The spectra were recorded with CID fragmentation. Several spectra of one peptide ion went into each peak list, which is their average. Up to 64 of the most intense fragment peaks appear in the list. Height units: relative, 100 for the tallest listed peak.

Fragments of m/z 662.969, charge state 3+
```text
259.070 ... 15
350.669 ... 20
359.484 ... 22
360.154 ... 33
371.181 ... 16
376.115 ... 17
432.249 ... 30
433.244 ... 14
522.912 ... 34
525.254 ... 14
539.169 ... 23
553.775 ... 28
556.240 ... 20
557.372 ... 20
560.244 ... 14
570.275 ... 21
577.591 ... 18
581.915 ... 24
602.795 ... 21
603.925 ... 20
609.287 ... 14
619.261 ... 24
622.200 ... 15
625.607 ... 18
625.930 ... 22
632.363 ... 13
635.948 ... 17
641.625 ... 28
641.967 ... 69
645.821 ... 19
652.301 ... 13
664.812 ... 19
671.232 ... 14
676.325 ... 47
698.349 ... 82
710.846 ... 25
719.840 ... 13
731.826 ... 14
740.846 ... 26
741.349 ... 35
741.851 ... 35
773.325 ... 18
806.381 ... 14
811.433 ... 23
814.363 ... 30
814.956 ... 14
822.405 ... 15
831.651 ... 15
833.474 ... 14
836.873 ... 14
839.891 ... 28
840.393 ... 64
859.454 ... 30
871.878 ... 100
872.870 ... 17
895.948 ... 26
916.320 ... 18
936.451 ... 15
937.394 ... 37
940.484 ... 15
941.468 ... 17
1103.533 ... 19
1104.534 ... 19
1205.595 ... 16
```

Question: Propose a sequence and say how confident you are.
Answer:
* LMDM[+15.9949]EFTYELHELSGR, probability 99%

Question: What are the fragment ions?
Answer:
871.88	y14(2+)
698.35	y6
676.33	y11(2+)
937.39	y15(2+)
741.85	y12(2+) 13C2
741.35	y12(2+) 13C
360.15	b3
432.25	y4
814.36	y13(2+)
641.63	precursor-CH4SO(3+)
740.85	y12(2+)
539.17	int. DM[+15.9949]EF
811.43	y7
602.80	y10(2+)
1104.53	y9 13C
1103.53	y9
940.48	y8

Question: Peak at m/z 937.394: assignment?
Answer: m/z 937.394 = y15(2+); the last 15 residues (MDMEFTYELHELSGR), charge 2+.

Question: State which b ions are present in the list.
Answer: b3.

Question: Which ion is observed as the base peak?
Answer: The signal at m/z 871.878 corresponds to y14(2+), namely the last 14 residues (DMEFTYELHELSGR), charge 2+.

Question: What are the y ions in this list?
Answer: y4, y6, y7, y8, y9, y10, y11, y12, y13, y14 and y15.